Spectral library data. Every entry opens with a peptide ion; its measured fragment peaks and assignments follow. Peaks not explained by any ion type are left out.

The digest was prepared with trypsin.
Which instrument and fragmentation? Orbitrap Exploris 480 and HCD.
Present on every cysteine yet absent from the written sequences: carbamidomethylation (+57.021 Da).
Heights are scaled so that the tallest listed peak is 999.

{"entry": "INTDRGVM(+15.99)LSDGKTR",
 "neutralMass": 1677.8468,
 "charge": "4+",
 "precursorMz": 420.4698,
 "mass": [175.119, 200.139, 211.107, 228.133, 231.145, 276.167, 288.663, 332.176, 388.719, 443.708, 450.899, 461.283, 484.580, 522.595, 576.314, 645.335, 663.342, 675.844, 726.364, 776.429],
 "ab": [420, 129, 95, 245, 812, 268, 171, 241, 190, 94, 109, 485, 823, 999, 968, 139, 857, 236, 230, 421],
 "ann": ["y1", "a2", "b2-NH3", "b2", "y4++", "y2", "y5++", "y6++", "y7++", "b8-NH3++", "y12+++", "y4", "y13+++", "y14+++", "y5", "y6-H2O", "y6", "y12++", "y13++", "y7"]}
Estimated probability: 0.99

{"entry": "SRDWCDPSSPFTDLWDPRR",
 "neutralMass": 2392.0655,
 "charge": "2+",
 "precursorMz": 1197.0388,
 "mass": [159.091, 175.118, 244.141, 254.160, 359.166, 410.261, 411.247, 428.272, 543.300, 705.277, 787.389, 802.297, 803.283, 820.302, 842.460, 957.485, 1017.957, 1188.028, 1188.528, 1205.602, 1206.609, 1302.651, 1551.611, 1555.749, 1556.740, 1573.772, 1947.782, 1965.787, 2034.898, 2035.912, 2218.950],
 "ab": [12, 326, 10, 23, 103, 55, 45, 873, 11, 10, 37, 21, 12, 999, 135, 12, 17, 262, 563, 23, 24, 13, 103, 26, 31, 449, 19, 323, 22, 32, 24],
 "ann": ["imm(W)", "y1", "b2", "internal PR", "b3", "y3-H2O", "y3-NH3", "y3", "y4", "b5", "y13++", "b6-H2O", "b6-NH3", "b6", "y6", "y7", "y16++", "parent-H2O++", "parent-NH3++", "y9", "y9 isotope", "y10", "b13", "y13-H2O", "y13-NH3", "y13", "b16-H2O", "b16", "y16", "y16 isotope", "b18"]}
Estimated probability: 0.99

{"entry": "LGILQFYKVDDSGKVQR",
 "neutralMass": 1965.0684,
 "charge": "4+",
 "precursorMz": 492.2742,
 "mass": [101.071, 120.081, 136.076, 143.118, 171.113, 175.119, 199.180, 227.175, 242.149, 284.197, 292.166, 294.183, 303.177, 337.700, 389.219, 395.215, 402.244, 452.732, 481.252, 487.777, 502.266, 523.939, 561.633, 566.311, 587.365, 599.327, 618.334, 647.838, 655.383, 674.392, 721.375, 776.395, 776.893, 785.404, 789.423, 841.947, 904.445, 1003.517, 1131.613],
 "ab": [109, 282, 999, 563, 467, 111, 125, 59, 247, 116, 52, 70, 52, 294, 56, 102, 136, 51, 79, 46, 114, 135, 628, 214, 72, 186, 539, 307, 48, 169, 703, 157, 393, 422, 80, 418, 166, 195, 67],
 "ann": ["imm(Q)", "imm(F)", "imm(Y)", "a2", "b2", "y1", "internal IL-CO", "internal IL", "internal LQ", "b3", "internal YK", "y5++", "y2", "y6++", "internal LQF", "y7++", "y3", "y8++", "y12+++", "parent-H2O++++", "y9++", "y13+++", "y14+++", "y10++", "y5", "y15+++", "y16+++", "y11++", "b6-NH3", "y6", "y12++", "y13-H2O++", "y13-NH3++", "y13++", "y7", "y14++", "y8", "y9", "y10"]}
Estimated probability: 0.99

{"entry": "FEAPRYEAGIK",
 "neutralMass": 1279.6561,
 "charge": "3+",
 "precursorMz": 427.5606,
 "mass": [102.055, 120.081, 129.102, 130.086, 136.076, 143.118, 147.113, 171.113, 249.123, 260.196, 277.118, 317.219, 388.255, 458.746, 467.261, 493.774, 494.268, 502.779, 558.295, 567.301, 617.300, 674.324, 680.354, 933.516, 1021.474],
 "ab": [63, 999, 263, 120, 27, 12, 193, 10, 255, 17, 99, 16, 34, 25, 110, 11, 10, 470, 68, 356, 23, 20, 13, 14, 24],
 "ann": ["imm(E)", "imm(F)", "y1-H2O", "y1-NH3", "imm(Y)", "internal GI-CO", "y1", "internal GI", "a2", "y2", "b2", "y3", "y4", "y8-NH3++", "y8++", "y9-H2O++", "y9-NH3++", "y9++", "y10-H2O++", "y10++", "internal PRYEA", "internal PRYEAG", "y6", "y8", "b9"]}
Estimated probability: 0.99